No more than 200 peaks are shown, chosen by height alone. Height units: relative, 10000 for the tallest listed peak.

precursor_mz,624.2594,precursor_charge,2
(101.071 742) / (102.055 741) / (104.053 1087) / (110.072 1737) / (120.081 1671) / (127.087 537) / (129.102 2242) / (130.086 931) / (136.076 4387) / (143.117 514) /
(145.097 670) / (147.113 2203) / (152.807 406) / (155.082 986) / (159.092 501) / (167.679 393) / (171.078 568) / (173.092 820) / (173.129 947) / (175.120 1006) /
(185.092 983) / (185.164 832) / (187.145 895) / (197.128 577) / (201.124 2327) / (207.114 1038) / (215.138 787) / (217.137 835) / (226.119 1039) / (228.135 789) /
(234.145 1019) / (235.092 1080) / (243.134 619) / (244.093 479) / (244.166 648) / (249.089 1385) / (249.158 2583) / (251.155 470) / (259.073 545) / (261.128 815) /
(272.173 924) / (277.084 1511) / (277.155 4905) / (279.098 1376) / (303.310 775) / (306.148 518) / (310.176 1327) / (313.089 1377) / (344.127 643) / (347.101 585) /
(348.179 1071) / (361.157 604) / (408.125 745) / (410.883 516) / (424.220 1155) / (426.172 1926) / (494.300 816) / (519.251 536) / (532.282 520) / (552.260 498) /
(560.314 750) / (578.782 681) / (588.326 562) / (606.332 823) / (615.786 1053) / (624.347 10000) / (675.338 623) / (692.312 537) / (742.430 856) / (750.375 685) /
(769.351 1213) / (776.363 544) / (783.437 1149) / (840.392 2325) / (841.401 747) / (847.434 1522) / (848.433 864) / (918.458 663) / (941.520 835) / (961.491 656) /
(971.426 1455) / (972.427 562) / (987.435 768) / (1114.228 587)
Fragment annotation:
147.113	y1
310.176	y2
494.300	y4
769.351	y6
840.392	y7
971.426	y8
277.084	b2
408.125	b3
129.102	y1-H2O
130.086	y1-NH3
259.073	b2-H2O
344.127	b3-CH4SO
249.089	a2
347.101	int(AC(cam)D)
102.055	E immonium
104.053	M immonium
136.076	Y immonium
841.401	y7 isotope
972.427	y8 isotope
Call: M(ox)EMAC(cam)DALYK (almost certain)
Theoretical neutral mass: 1246.5032 Da
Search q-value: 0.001
Measured neutral mass: 1246.504 Da

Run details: The peptides come from proteins digested with trypsin. Fragmented by HCD.